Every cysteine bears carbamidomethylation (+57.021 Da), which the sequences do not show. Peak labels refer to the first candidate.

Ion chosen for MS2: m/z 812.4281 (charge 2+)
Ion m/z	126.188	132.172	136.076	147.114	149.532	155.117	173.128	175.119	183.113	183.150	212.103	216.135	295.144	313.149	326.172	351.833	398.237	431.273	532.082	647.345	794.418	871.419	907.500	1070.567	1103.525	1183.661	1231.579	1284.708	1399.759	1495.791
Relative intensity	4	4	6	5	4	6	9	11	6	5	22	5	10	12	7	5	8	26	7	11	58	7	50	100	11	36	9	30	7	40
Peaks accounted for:
immonium Y	136.076
y1	175.119
int(PN)	212.103
int(PNT)	313.149
y3	431.273
y5	647.345
y6	794.418
y7	907.500
y8	1070.567
y9	1183.661
y10	1284.708
y12	1495.791
Hits: {"GAPNTLYLFTDQKR": "confident, 99%"}
PTMs: none
Formula: C73H114N20O22
Calculated mass: 1622.8417 Da
Matched intensity: 77%
Bonds covered: 9 of 13
Order taken from the database: G1-A2, P3-N4, T10-D11, Q12-K13

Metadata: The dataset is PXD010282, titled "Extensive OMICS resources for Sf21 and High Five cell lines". Species in the dataset: Spodoptera frugiperda and Trichoplusia ni. Conditions of this sample: strain: High Five; material: cells; extract: tryptic peptides, high pH reversed-phase prefractionated; method: MaxQuant Andromeda peak list, HCD FTMS. The protease used was trypsin. Multiply charged fragments may be listed at their singly charged m/z, since the data were charge-deconvoluted.